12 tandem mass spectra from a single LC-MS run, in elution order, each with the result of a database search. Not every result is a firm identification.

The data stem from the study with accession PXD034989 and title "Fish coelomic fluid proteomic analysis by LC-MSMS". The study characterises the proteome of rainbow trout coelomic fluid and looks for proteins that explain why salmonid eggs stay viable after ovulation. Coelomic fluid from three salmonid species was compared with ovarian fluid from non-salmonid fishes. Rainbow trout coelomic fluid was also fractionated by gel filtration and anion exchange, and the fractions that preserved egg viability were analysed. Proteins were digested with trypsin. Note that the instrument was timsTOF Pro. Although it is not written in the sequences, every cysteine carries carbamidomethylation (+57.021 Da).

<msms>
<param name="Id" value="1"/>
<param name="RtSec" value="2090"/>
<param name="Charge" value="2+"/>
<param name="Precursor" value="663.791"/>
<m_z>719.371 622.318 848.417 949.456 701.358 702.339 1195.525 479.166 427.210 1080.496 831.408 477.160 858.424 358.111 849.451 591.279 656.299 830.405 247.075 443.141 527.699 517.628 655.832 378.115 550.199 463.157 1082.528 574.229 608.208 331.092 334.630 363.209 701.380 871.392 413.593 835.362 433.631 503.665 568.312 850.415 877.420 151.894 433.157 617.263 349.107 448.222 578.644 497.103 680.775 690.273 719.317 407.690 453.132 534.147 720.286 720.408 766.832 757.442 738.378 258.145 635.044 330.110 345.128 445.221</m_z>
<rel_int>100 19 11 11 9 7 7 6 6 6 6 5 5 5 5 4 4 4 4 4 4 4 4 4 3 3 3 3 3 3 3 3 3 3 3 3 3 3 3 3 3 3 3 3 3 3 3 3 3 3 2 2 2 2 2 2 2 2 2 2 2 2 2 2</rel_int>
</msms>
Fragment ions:
- y5, 622.318
- y6, 719.371
- y7, 848.417
- y8, 949.456
- y9, 1080.496
- y10, 1195.525
- b2, 247.075
- b3, 378.115
- b4, 479.166
- b5, 608.208
- y2-NH3, 258.145
- y6-H2O, 701.358
- y6-NH3, 702.339
- y7-H2O, 830.405
Leading candidate: MDMTEPPYSQK (0.99)

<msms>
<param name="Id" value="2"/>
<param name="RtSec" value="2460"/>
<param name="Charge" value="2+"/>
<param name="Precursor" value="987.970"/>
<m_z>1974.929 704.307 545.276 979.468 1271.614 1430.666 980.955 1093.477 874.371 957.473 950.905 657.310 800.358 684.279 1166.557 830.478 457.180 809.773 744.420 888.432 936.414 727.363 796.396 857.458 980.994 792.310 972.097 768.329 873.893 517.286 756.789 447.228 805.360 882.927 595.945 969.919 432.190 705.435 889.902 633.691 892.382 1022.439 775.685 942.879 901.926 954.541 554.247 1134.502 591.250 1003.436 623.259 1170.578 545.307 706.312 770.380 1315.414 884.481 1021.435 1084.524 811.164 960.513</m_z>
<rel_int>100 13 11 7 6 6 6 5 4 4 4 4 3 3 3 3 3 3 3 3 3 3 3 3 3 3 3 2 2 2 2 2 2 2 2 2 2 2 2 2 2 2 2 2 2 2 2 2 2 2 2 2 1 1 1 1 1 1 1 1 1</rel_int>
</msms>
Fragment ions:
- y6, 704.307
- y7, 805.360
- y8, 892.382
- y9, 1021.435
- y13, 1430.666
- b5, 545.276
- b7, 770.380
- b11, 1170.578
- b12, 1271.614
- y8-H2O, 874.371
- y9-H2O, 1003.436
- parent-NH3 2+, 979.468
- parent, 1974.929
Leading candidate: VLGQM(ox)PQLAESTPEEDSK (0.90)

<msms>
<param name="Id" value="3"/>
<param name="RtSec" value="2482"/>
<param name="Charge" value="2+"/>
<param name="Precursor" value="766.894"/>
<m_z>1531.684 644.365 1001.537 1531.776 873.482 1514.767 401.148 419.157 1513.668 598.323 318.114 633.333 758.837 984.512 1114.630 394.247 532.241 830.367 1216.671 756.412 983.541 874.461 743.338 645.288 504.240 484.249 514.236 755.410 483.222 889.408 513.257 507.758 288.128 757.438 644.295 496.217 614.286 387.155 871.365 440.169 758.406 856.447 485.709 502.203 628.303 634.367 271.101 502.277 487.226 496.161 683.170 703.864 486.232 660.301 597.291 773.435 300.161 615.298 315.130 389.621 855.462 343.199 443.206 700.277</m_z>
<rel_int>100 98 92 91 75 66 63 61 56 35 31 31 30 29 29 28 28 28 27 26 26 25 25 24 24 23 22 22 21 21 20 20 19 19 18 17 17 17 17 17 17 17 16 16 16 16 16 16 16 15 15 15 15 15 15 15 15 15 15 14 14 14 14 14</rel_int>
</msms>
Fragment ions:
- y6, 644.365
- y8, 873.482
- y9, 1001.537
- y10, 1114.630
- b3, 318.114
- b4, 419.157
- b5, 532.241
- b6, 660.301
- b8, 889.408
- y7-NH3, 755.410
- y8-H2O, 855.462
- y8-NH3, 856.447
- y9-H2O, 983.541
- y9-NH3, 984.512
- b4-H2O, 401.148
- b5-H2O, 514.236
- b7-H2O, 743.338
- int. TLQ, 343.199
Leading candidate: ADMTLQTQGQAQLK (0.90)

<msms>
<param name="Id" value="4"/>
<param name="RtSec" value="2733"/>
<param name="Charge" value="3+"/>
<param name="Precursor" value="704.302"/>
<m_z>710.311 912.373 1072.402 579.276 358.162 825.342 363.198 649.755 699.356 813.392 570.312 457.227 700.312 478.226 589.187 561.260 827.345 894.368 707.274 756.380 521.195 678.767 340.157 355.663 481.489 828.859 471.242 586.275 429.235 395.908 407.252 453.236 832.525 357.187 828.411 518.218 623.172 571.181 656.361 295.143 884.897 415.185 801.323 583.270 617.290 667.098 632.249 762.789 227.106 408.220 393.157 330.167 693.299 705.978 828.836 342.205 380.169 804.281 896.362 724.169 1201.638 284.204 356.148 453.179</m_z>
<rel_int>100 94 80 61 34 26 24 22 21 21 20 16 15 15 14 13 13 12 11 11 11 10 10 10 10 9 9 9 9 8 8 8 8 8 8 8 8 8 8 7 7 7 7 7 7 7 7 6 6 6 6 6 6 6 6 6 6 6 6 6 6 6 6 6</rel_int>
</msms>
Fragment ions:
- y3, 363.198
- y4, 478.226
- y5, 579.276
- y6, 710.311
- y6 2+, 355.663
- y7, 825.342
- y8, 912.373
- y9, 1072.402
- y11 2+, 649.755
- b3, 358.162
- b4, 457.227
- b5, 570.312
- b6, 699.356
- b7, 756.380
- b8, 813.392
- y5-H2O, 561.260
- y8-H2O, 894.368
- y14-NH3 2+, 762.789
- a3, 330.167
- a4, 429.235
- int. EVI, 342.205
- int. EEVI, 471.242
Leading candidate: VEEVIEGGPECSDMTDSTR (0.99)

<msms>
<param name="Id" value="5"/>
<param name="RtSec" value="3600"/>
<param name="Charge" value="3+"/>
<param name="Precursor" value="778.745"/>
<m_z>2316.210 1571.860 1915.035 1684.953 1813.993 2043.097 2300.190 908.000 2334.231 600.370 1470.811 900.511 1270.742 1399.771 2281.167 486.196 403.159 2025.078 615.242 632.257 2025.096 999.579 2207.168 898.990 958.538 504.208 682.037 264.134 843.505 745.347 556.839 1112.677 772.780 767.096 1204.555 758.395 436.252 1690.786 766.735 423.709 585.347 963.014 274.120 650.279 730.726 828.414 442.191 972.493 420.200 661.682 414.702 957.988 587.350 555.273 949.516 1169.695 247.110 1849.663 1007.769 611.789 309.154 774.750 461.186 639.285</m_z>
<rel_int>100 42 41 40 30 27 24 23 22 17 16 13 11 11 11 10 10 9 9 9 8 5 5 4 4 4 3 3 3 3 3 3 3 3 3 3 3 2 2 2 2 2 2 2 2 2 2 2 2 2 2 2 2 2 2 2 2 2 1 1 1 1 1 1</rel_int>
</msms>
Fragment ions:
- y6, 600.370
- y8, 843.505
- y9, 900.511
- y10, 999.579
- y11, 1112.677
- y11 2+, 556.839
- y12, 1169.695
- y12 2+, 585.347
- y13, 1270.742
- y14, 1399.771
- y15, 1470.811
- y16, 1571.860
- y17, 1684.953
- y18, 1813.993
- y19, 1915.035
- y20, 2043.097
- b5, 650.279
- y18-NH3 2+, 898.990
- y19-NH3 2+, 949.516
- y20-H2O, 2025.078
- b2-H2O, 274.120
- b3-NH3, 403.159
- b4-NH3, 504.208
- b5-H2O, 632.257
- b6-H2O, 745.347
- b11-H2O, 1204.555
- a2, 264.134
- parent, 2334.231
Leading candidate: QYQTEITAETGLVGKDPAVSVK (0.99)

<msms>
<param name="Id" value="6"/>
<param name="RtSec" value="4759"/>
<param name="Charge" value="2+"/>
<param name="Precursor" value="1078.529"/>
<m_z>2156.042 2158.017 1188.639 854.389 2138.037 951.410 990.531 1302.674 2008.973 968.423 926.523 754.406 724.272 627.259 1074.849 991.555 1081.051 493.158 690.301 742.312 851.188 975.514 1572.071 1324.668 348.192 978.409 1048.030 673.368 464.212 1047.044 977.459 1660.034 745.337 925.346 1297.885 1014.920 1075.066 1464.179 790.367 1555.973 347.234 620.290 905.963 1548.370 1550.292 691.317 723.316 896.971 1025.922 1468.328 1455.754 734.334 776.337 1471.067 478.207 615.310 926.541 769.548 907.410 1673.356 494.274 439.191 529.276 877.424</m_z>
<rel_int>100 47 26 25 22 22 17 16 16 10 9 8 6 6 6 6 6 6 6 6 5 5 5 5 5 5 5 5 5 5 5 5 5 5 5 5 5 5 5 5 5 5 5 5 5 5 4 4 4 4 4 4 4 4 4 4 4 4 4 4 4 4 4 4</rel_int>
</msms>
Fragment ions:
- y9, 990.531
- y11, 1188.639
- y12, 1302.674
- y18, 2008.973
- b5, 627.259
- b7, 854.389
- b8, 968.423
- b6-NH3, 724.272
- b8-NH3, 951.410
- parent, 2156.042
Leading candidate: FSMFNNLNPTPNSVVSLM(ox)K (0.90)

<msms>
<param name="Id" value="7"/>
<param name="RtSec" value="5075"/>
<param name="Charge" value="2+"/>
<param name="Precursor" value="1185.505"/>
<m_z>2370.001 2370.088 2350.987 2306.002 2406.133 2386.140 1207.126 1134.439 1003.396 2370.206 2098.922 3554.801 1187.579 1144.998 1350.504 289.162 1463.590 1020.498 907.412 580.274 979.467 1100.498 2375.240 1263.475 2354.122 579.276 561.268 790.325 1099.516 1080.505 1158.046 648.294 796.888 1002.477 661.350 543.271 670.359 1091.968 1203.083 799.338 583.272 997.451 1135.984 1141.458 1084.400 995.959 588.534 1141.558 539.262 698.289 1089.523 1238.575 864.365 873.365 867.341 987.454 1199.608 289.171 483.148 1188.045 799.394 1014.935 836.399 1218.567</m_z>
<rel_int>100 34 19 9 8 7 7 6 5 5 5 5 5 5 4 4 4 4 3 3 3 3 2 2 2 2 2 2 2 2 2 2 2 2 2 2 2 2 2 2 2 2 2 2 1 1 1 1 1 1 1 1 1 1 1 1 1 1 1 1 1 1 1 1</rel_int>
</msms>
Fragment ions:
- y3, 289.162
- y5, 583.272
- y6, 698.289
- y7, 799.338
- y9, 1003.396
- y10, 1134.439
- y11, 1263.475
- y12, 1350.504
- y13, 1463.590
- b5, 579.276
- b8, 907.412
- b9, 1020.498
- b5-H2O, 561.268
- b7-H2O, 790.325
- b9-H2O, 1002.477
- b10-H2O, 1089.523
- b11-H2O, 1218.567
- parent, 2370.001
Leading candidate: TSYNLNDVLSEMGM(ox)TDM(ox)FGGR (0.98)

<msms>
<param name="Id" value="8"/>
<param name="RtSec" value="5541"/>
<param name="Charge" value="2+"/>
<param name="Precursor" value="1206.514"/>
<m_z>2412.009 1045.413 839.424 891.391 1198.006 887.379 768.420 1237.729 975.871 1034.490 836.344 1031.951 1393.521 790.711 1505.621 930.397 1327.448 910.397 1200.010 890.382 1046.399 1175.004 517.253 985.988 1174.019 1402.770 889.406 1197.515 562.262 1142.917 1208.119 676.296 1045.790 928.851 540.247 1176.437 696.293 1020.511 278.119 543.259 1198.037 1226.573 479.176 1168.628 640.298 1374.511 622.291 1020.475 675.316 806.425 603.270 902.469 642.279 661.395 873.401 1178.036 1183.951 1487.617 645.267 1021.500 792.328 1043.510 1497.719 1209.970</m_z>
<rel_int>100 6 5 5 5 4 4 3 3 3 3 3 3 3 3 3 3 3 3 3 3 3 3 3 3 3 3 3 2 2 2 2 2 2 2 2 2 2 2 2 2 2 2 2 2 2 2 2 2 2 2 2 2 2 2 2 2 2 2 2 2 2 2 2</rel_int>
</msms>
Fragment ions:
- y9, 1045.413
- y10, 1176.437
- y13, 1505.621
- b9, 1020.511
- y12-H2O, 1374.511
- y13-H2O, 1487.617
- b5-NH3, 562.262
- b6-H2O, 675.316
- b6-NH3, 676.296
- b8-H2O, 889.406
- b8-NH3, 890.382
- parent-H2O 2+, 1197.515
- parent-NH3 2+, 1198.006
- parent, 2412.009
Leading candidate: TSYNLNDVLSEMGMTDM(ox)FGDR (0.35); or TSYNLNDVLSEMGM(ox)TDMFGDR (0.20)

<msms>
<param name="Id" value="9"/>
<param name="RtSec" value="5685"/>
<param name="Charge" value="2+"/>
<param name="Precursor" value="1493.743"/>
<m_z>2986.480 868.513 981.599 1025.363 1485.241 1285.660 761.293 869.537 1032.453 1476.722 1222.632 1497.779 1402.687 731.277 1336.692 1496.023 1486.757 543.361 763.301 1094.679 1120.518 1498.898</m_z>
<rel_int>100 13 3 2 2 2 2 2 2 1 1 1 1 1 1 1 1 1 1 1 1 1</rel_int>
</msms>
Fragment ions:
- y8, 868.513
- y9, 981.599
- y10, 1094.679
- y24 2+, 1285.660
- b7, 761.293
- b10, 1032.453
- parent-NH3 2+, 1485.241
- parent, 2986.480
Leading candidate: DAETQTDASISM(ox)ETPEGIILPLDPVSLK (0.60)

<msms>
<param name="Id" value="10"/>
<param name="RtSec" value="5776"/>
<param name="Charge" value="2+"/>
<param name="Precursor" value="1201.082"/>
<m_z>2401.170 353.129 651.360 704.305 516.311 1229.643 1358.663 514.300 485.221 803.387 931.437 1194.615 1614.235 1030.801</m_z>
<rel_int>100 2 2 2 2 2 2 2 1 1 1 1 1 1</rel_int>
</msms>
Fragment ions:
- y4, 514.300
- y5, 651.360
- b6, 704.305
- b7, 803.387
- b8, 931.437
- parent, 2401.170
Leading candidate: MIQEMAVQLFMDEALHPELR (0.90)

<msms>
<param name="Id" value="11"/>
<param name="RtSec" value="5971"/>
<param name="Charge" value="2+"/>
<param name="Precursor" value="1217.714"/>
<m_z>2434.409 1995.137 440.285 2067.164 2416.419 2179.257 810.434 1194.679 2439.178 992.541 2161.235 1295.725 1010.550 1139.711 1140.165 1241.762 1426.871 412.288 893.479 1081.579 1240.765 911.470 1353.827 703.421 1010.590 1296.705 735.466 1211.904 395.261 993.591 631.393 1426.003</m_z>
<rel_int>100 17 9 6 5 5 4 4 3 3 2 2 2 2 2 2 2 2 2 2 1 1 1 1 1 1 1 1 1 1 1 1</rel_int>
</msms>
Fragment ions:
- y11, 1139.711
- y12, 1240.765
- y13, 1353.827
- y20, 1995.137
- y22, 2179.257
- b5, 440.285
- b9, 810.434
- b10, 911.470
- b11, 1010.550
- b12, 1081.579
- b13, 1194.679
- b14, 1295.725
- y22-H2O, 2161.235
- b10-H2O, 893.479
- b11-H2O, 992.541
- a5, 412.288
- parent, 2434.409
- y12 isotope, 1241.762
Leading candidate: GVVLAPDGTTVALTPLLLGIESGLK (0.90)

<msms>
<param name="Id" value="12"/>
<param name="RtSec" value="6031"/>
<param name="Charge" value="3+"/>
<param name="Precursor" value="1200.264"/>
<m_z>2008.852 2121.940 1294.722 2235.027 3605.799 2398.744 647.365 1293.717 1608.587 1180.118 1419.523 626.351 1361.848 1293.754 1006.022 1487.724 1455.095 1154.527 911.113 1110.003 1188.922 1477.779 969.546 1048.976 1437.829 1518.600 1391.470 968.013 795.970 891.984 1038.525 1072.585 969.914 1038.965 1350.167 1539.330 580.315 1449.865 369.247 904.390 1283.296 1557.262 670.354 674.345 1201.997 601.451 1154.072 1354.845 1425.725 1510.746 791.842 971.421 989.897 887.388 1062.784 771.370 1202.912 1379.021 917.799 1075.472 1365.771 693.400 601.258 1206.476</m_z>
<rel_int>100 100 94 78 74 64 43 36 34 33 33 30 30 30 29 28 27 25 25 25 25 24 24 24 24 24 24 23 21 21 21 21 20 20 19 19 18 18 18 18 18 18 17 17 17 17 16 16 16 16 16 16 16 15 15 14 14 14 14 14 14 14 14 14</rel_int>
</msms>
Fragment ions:
- y4, 580.315
- y5, 693.400
- y7, 969.546
- y10, 1293.717
- y10 2+, 647.365
- y13 2+, 795.970
- b6, 626.351
- b18, 2008.852
- b19, 2121.940
- b20, 2235.027
- int. ALLA, 369.247
Leading candidate: NLDGLLQM(ox)PYGCGEQNMALLAPNIYILEYLR (0.55); or NLDGLLQMPYGCGEQNM(ox)ALLAPNIYILEYLR (0.35)